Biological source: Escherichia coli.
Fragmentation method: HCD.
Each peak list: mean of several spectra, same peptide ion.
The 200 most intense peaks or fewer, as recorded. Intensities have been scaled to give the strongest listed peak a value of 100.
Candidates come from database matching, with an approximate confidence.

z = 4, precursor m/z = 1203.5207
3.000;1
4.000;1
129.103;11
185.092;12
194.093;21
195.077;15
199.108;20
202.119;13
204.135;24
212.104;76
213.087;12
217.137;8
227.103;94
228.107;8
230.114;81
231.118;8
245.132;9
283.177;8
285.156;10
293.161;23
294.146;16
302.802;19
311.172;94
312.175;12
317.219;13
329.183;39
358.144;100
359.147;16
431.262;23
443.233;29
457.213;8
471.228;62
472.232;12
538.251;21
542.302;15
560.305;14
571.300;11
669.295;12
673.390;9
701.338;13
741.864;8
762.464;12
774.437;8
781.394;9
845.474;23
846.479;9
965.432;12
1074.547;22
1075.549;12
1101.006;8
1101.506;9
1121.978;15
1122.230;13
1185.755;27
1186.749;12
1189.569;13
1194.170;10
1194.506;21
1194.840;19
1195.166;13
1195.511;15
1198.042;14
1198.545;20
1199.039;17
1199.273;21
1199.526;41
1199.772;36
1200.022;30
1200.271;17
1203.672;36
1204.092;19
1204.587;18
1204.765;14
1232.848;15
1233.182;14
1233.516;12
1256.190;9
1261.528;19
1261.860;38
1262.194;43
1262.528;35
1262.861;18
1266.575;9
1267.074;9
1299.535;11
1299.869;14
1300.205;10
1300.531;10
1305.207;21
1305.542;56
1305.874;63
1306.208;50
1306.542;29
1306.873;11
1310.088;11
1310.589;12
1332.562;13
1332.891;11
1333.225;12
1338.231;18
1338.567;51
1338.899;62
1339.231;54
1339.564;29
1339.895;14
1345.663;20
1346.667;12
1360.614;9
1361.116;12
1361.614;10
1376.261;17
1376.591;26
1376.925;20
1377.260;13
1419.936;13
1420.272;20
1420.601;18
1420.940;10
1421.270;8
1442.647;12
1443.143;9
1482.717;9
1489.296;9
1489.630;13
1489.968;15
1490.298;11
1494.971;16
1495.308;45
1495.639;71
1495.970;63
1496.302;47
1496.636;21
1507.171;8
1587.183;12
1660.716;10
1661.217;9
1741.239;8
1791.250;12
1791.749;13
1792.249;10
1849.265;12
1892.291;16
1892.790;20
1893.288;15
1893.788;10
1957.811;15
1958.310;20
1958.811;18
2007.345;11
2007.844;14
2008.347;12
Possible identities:
1) QTVPEMIVMSDTC[Carbamidomethyl]FC[Carbamidomethyl]EYTSHGHC[Carbamidomethyl]GVLC[Carbamidomethyl]EHGVDNDATLENLGK (firm, 99%)
Formula: C199H308N56O71S6
Monoisotopic mass: 4810.0536 Da
Species: Escherichia coli
Residues the ladder does not order: Q1-T2, P4-I7, S10-D11, T12-Y17, G21-H22, C23-E28, G30-V31, N33-D34, G41-K42
Fragment assignments:
y2+ 204.135
y3+ 317.219
y4+ 431.262
y5+ 560.305
y6+ 673.390
y7+ 774.437
y8+ 845.474
y10+ 1074.547
y11+ 1189.569
y13+ 1345.663
y14+ 1482.717
y14++ 741.864
y20++ 1101.006
y22++ 1198.042
y23++ 1266.575
y24++ 1310.088
y25++ 1360.614
y31+++ 1194.170
y33+++ 1261.528
y34+++ 1305.207
y35+++ 1338.231
y39+++ 1494.971
b2+ 230.114
b3+ 329.183
y1-H2O+ 129.103
b2-H2O+ 212.104
b2-NH3+ 213.087
b3-H2O+ 311.172
b5-NH3+ 538.251
b6-NH3+ 669.295
b7-H2O+ 781.394
a2+ 202.119
parent-NH3++++ 1199.273
int. PE-CO 199.108
int. MI-CO 217.137
int. PE 227.103
int. VM 231.118
int. MI 245.132
int. NLG 285.156
int. PEM 358.144
int. VPEM 457.213
int. PEMI 471.228
int. PEMIVM 701.338
int. PE iso1 228.107
b3-H2O+ iso1 312.175
int. PEM iso1 359.147
int. PEMI iso1 472.232
y8+ iso1 846.479
y10+ iso1 1075.549
y20++ iso1 1101.506
y31+++ iso1 1194.506
y31+++ iso2 1194.840
y31+++ iso3 1195.166
y22++ iso1 1198.545
y22++ iso2 1199.039
parent-NH3++++ iso1 1199.526
parent-NH3++++ iso2 1199.772
parent-NH3++++ iso3 1200.022
y33+++ iso1 1261.860
y33+++ iso2 1262.194
y33+++ iso3 1262.528
y23++ iso1 1267.074
y34+++ iso1 1305.542
y34+++ iso2 1305.874
y34+++ iso3 1306.208
y24++ iso1 1310.589
y35+++ iso1 1338.567
y35+++ iso2 1338.899
y35+++ iso3 1339.231
y13+ iso1 1346.667
y25++ iso1 1361.116
y25++ iso2 1361.614
y39+++ iso1 1495.308
y39+++ iso2 1495.639
y39+++ iso3 1495.970